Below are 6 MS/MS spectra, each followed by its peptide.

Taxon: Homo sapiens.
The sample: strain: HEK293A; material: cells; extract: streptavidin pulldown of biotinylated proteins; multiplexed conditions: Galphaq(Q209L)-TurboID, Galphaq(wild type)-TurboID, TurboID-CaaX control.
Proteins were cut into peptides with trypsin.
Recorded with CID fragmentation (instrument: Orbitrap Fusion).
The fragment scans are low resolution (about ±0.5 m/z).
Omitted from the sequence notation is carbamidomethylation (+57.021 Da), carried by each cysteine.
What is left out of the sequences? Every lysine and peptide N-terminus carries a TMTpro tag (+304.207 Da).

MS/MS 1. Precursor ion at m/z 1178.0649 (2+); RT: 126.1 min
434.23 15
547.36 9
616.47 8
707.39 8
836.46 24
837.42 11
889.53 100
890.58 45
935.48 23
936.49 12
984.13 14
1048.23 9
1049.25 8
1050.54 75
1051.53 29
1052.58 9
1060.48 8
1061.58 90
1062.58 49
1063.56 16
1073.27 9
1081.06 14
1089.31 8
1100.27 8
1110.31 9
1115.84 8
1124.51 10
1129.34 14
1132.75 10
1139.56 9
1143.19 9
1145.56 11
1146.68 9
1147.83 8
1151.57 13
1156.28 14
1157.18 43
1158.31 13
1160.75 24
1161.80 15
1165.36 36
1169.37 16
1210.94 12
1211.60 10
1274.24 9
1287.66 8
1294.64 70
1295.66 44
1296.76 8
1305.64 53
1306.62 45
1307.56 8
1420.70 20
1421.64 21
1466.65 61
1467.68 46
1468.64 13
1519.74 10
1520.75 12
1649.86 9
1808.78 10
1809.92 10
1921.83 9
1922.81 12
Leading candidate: ELCEVDEDGDSWLQVTR
Match probability: 0.99
Not ruled out: none
Fragment ions: 434.23 [b1]; 547.36 [b2]; 616.47 [y5]; 707.39 [b3]; 836.46 [b4]; 837.42 [b4 M+1]; 889.53 [y7]; 890.58 [y7 M+1]; 935.48 [b5]; 936.49 [b5 M+1]; 1050.54 [b6]; 1051.53 [b6 M+1]; 1061.58 [y9]; 1062.58 [y9 M+1]; 1151.57 [a7]; 1169.37 [prec-18^2+]; 1287.66 [y11-18]; 1294.64 [b8]; 1295.66 [b8 M+1]; 1305.64 [y11]; 1306.62 [y11 M+1]; 1420.70 [y12]; 1421.64 [y12 M+1]; 1466.65 [b10]; 1467.68 [b10 M+1]; 1519.74 [y13]; 1520.75 [y13 M+1]; 1808.78 [y15]; 1809.92 [y15 M+1]; 1921.83 [y16]; 1922.81 [y16 M+1]

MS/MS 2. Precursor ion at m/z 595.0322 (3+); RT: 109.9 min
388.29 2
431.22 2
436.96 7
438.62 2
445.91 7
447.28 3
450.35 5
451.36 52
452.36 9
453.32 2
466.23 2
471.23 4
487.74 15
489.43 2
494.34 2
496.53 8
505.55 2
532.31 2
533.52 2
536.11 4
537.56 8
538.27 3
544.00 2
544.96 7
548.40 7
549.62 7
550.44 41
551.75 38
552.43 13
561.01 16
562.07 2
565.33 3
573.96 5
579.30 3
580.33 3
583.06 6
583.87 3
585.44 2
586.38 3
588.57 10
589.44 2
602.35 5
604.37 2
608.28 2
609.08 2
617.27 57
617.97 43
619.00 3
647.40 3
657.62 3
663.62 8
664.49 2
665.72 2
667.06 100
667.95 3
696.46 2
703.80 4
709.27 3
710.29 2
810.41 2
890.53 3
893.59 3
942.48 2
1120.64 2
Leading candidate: FPLIQGCLVK
Match probability: 0.99
Not ruled out: none
Fragment ions: 451.36 [y1]; 550.44 [y2]; 551.75 [b7-18^2+]; 561.01 [b7^2+]; 617.27 [b8^2+]; 617.97 [y8^2+]; 663.62 [y3]; 664.49 [y3 M+1]; 1120.64 [b7]

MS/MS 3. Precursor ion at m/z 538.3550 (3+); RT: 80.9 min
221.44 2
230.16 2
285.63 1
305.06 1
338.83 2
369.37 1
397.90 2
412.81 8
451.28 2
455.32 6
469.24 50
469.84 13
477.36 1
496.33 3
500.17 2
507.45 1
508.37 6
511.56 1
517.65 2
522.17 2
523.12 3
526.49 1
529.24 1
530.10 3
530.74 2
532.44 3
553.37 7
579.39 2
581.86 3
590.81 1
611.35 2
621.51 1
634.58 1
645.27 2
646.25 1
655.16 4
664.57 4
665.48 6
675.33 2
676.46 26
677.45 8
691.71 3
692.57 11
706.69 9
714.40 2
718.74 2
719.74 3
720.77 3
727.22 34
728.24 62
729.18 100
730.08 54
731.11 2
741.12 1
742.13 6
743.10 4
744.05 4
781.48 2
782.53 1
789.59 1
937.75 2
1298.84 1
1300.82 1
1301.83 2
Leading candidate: SKLPAGK
Match probability: 0.99
Not ruled out: none
Fragment ions: 412.81 [b2^2+]; 469.24 [b3^2+]; 508.37 [y2]; 532.44 [prec-18^3+]; 553.37 [b5^2+]; 581.86 [b6^2+]; 611.35 [y6^2+]; 676.46 [y4]; 677.45 [y4 M+1]

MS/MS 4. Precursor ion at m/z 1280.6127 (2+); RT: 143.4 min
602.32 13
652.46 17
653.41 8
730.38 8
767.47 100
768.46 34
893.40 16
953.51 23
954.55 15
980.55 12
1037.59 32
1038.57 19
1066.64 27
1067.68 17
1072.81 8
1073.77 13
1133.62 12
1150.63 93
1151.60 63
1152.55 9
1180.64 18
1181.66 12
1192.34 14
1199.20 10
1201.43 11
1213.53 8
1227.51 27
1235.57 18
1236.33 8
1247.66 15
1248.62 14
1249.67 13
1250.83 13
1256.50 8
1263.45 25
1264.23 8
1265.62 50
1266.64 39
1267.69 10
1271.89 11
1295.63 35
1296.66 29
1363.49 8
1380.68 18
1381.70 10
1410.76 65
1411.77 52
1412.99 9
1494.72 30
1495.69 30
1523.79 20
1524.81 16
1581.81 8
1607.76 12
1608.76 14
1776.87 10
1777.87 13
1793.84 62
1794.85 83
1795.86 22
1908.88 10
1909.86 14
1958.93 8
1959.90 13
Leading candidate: AFEDWLNDDLGSYQGAQGNR
Match probability: 0.99
Not ruled out: none
Fragment ions: 602.32 [y6]; 652.46 [b3]; 653.41 [b3 M+1]; 730.38 [y7]; 767.47 [b4]; 768.46 [b4 M+1]; 893.40 [y8]; 953.51 [b5]; 954.55 [b5 M+1]; 980.55 [y9]; 1037.59 [y10]; 1038.57 [y10 M+1]; 1066.64 [b6]; 1067.68 [b6 M+1]; 1133.62 [y11-17]; 1150.63 [y11]; 1151.60 [y11 M+1]; 1180.64 [b7]; 1181.66 [b7 M+1]; 1247.66 [y12-18]; 1265.62 [y12]; 1266.64 [y12 M+1]; 1271.89 [prec-18^2+]; 1295.63 [b8]; 1296.66 [b8 M+1]; 1363.49 [y13-17]; 1380.68 [y13]; 1381.70 [y13 M+1]; 1410.76 [b9]; 1411.77 [b9 M+1]; 1494.72 [y14]; 1495.69 [y14 M+1]; 1523.79 [b10]; 1524.81 [b10 M+1]; 1607.76 [y15]; 1608.76 [y15 M+1]; 1776.87 [y16-17]; 1777.87 [y16-17 M+1]; 1793.84 [y16]; 1794.85 [y16 M+1]; 1908.88 [y17]; 1909.86 [y17 M+1]; 1958.93 [b14]

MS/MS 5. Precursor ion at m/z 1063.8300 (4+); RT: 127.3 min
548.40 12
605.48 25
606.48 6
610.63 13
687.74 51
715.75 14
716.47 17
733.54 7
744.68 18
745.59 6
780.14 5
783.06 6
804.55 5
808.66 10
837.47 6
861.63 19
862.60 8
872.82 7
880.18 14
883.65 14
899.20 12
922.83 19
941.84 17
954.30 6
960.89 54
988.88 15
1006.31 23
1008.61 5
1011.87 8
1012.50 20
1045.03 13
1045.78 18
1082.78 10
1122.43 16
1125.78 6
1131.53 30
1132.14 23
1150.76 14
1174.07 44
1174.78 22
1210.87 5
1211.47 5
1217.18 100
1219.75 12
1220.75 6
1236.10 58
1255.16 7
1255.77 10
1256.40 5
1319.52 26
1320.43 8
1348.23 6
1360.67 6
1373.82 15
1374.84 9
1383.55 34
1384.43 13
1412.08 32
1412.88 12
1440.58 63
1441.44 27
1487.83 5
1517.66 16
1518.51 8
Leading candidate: RKELEQVCNPIISGLYQGAGGPGPGGFGAQGPK
Match probability: 0.99
Not ruled out: none
Fragment ions: 548.40 [y2]; 605.48 [y3]; 606.48 [y3 M+1]; 610.63 [y10^2+]; 687.74 [y12^2+]; 733.54 [y4]; 744.68 [y14^2+]; 780.14 [y15^2+]; 804.55 [y5]; 808.66 [y16^2+]; 861.63 [y6]; 862.60 [y6 M+1]; 872.82 [y17^2+]; 880.18 [b17^3+]; 883.65 [b9^2+]; 899.20 [b18^3+]; 922.83 [b19^3+]; 941.84 [b20^3+]; 954.30 [y18^2+]; 960.89 [b21^3+]; 988.88 [b11^2+]; 1008.61 [y7]; 1082.78 [y21^2+]; 1131.53 [b27^3+]; 1174.07 [b15^2+ or b29^3+]; 1219.75 [y10]; 1220.75 [y10 M+1]; 1236.10 [b31^3+]; 1255.16 [b16^2+]; 1319.52 [b17^2+]; 1373.82 [y12]; 1374.84 [y12 M+1]; 1383.55 [b19^2+]; 1412.08 [b20^2+]; 1440.58 [b21^2+]; 1487.83 [y14]; 1517.66 [b23^2+]

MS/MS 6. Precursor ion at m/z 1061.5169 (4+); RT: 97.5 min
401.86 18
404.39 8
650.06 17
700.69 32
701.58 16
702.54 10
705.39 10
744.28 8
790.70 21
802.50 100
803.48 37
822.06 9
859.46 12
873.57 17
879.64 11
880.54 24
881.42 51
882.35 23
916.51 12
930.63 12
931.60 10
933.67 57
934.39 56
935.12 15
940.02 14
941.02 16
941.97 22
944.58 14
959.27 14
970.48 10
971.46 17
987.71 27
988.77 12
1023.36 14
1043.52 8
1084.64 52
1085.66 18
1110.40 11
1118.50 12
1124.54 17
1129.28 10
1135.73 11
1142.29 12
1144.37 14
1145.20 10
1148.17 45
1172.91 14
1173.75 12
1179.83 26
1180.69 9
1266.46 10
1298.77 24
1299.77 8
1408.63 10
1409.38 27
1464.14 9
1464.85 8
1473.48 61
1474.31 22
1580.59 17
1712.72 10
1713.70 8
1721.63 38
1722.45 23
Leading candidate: VGPADDGPAPSGEEEGEGGGEAGGKEPAADAAPGPSAAFR
Match probability: 0.90
Not ruled out: none
Fragment ions: 401.86 [y8^2+]; 404.39 [b1]; 650.06 [y14^2+]; 705.39 [y7]; 744.28 [b5]; 802.50 [y8]; 803.48 [y8 M+1]; 859.46 [b6]; 873.57 [y9]; 916.51 [b7]; 930.63 [y16^2+ or y27^3+]; 944.58 [y10]; 959.27 [y17^2+]; 987.71 [y18^2+]; 1023.36 [y19^2+]; 1084.64 [b9]; 1085.66 [b9 M+1]; 1129.28 [y34^3+]; 1135.73 [b22^2+ or y22-18^2+]; 1266.46 [y25^2+]; 1298.77 [y14]; 1299.77 [y14 M+1]; 1408.63 [b25^2+]; 1473.48 [b26^2+]; 1580.59 [y31^2+]; 1712.72 [b15 or b32-18^2+]; 1721.63 [b32^2+]